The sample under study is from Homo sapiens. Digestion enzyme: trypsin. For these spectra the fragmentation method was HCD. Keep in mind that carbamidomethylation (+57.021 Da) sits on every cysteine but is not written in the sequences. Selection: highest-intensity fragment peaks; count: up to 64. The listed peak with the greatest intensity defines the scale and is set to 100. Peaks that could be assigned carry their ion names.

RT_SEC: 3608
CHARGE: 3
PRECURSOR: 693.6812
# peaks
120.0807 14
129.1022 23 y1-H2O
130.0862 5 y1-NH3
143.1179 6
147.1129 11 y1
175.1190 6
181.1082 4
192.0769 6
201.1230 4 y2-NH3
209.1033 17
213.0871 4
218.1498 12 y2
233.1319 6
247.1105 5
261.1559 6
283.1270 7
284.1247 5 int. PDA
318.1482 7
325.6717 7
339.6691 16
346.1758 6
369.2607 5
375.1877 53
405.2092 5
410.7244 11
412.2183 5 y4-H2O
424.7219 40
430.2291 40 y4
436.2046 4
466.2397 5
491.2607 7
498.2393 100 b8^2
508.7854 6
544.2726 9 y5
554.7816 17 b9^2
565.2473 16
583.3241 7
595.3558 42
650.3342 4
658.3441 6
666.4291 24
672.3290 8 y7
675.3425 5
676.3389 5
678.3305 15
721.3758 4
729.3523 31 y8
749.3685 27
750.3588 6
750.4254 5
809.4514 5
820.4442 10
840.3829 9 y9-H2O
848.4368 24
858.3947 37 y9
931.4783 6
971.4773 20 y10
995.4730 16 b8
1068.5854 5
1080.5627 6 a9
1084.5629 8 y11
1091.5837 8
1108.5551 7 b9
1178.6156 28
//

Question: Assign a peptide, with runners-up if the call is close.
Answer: [+43.0058]-N[+0.9840]RHEIAVMLLEGGANPDAK
Probability correct: 0.99